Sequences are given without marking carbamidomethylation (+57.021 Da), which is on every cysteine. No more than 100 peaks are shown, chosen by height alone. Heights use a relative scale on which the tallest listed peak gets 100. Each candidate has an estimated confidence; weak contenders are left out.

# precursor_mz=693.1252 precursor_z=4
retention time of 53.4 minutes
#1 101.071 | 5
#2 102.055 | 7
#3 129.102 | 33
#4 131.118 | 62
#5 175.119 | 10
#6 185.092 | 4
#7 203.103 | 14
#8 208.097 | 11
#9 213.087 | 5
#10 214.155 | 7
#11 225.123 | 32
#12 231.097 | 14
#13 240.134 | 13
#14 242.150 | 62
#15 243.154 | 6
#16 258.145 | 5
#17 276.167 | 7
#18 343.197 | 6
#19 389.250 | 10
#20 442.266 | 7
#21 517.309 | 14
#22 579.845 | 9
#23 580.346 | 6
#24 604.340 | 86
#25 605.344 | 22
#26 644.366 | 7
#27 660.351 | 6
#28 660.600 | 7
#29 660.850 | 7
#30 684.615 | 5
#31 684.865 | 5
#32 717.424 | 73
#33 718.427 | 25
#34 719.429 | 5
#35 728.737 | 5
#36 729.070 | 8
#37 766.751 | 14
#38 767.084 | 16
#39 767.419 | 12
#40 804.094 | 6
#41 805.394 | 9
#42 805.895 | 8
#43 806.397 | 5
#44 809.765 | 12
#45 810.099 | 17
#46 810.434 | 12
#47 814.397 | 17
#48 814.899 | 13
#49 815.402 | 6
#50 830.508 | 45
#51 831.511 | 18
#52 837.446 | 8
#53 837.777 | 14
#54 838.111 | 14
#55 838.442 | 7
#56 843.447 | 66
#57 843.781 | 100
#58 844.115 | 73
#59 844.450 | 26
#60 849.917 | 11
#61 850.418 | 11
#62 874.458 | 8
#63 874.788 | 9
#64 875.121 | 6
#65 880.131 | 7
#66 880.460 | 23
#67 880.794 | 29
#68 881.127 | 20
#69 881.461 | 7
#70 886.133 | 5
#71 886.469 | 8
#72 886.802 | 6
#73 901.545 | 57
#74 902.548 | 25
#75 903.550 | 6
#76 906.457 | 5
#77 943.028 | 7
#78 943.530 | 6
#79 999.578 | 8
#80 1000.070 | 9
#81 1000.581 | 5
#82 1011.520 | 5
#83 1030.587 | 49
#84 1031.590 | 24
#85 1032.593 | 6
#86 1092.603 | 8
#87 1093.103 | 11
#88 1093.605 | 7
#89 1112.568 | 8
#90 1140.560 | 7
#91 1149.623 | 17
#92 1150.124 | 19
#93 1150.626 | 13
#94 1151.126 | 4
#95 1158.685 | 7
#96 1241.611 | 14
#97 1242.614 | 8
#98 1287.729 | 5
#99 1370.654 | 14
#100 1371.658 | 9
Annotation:
mz,ion
175.119,y1 +R
276.167,y2 +T
389.250,y3 +L
517.309,y4 +Q
604.340,y5 +S
717.424,y6 +I
830.508,y7 +L
901.545,y8 +A
1030.587,y9 +E
1158.685,y10 +K
579.845,y10²⁺
1287.729,y11 +E
644.366,y11²⁺
943.028,y16²⁺
999.578,y17²⁺ +L
1092.603,y19²⁺ +GE
728.737,y19³⁺
1149.623,y20²⁺ +N
766.751,y20³⁺
809.765,y21³⁺ +E
843.447,y22³⁺ +T
886.133,y23³⁺ +Q
242.150,b2 +LQ
343.197,b3 +T
1112.568,b10
225.123,b2-NH3
214.155,a2
203.103,internal-TE-CO
213.087,internal-TE-H2O
231.097,internal-TE
240.134,internal-EK-H2O
258.145,internal-EK
442.266,internal-KEAL
101.071,imm Q
102.055,imm E
243.154,b2 M+1
580.346,y10²⁺ M+1
605.344,y5 M+1
718.427,y6 M+1
719.429,y6 M+2
729.070,y19³⁺ M+1
767.084,y20³⁺ M+1
767.419,y20³⁺ M+2
810.099,y21³⁺ M+1
810.434,y21³⁺ M+2
831.511,y7 M+1
843.781,y22³⁺ M+1
844.115,y22³⁺ M+2
844.450,y22³⁺ M+3
886.469,y23³⁺ M+1
886.802,y23³⁺ M+2
902.548,y8 M+1
903.550,y8 M+2
943.530,y16²⁺ M+1
1031.590,y9 M+1
1032.593,y9 M+2
1093.103,y19²⁺ M+1
1093.605,y19²⁺ M+2
1150.124,y20²⁺ M+1
1150.626,y20²⁺ M+2
1151.126,y20²⁺ M+3
Top candidate: LQTENGELARQLEEKEALISQLTR 0.99
PTMs: none
Precursor error: +1.8 ppm
Share of listed intensity explained: 72%
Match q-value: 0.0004
Species: Homo sapiens
Measured neutral mass: 2768.472 Da

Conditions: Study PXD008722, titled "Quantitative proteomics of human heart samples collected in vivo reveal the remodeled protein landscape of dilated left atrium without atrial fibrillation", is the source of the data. The sample was taken from Homo sapiens. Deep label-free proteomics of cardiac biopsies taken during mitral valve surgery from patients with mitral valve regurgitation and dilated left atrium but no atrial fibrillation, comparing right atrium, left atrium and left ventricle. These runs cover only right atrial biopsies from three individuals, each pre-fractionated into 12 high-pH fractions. Experimental condition: material: right atrium biopsy; clinical group: mitral valve regurgitation; fraction: 11. Proteolysis was carried out with trypsin. The fragmentation method was HCD, and the measurements were made on Q Exactive.